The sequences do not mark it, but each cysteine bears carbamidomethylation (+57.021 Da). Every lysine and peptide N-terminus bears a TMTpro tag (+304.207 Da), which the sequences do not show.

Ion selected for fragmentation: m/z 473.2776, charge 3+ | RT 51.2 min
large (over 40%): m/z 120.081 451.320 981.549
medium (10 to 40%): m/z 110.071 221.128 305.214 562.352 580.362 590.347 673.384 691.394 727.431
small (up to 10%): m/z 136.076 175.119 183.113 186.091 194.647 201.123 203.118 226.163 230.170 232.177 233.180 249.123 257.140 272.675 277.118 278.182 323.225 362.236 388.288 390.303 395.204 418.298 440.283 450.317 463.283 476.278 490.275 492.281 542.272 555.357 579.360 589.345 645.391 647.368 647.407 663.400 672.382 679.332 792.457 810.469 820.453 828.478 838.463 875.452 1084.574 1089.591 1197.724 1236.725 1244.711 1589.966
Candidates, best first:
#1 GEVTFEK, 99%
Mass error: -0.0 ppm
Backbone bonds with an ion: 5 of 6
Protein match: Beta-adrenergic receptor kinase 1 (Grk2, P26817)
Location: 51-57
Precursor neutral mass: 1416.811 Da
Annotated peaks:
451.320 y1
226.163 y1^2
580.362 y2
727.431 y3
828.478 y4
362.236 b1
590.347 b3
691.394 b4
838.463 b5
810.469 y4-H2O
673.384 b4-H2O
820.453 b5-H2O
463.283 a2
562.352 a3
663.400 a4
183.113 int. VT-H2O
201.123 int. VT
221.128 int. TF-CO
249.123 int. TF
277.118 int. FE
120.081 immonium F
305.214 tag ion

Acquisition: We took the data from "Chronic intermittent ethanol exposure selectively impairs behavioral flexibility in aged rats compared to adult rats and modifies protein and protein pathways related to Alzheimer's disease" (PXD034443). Species sampled: Rattus norvegicus. Proteolysis: trypsin. The instrument used was Q Exactive HF.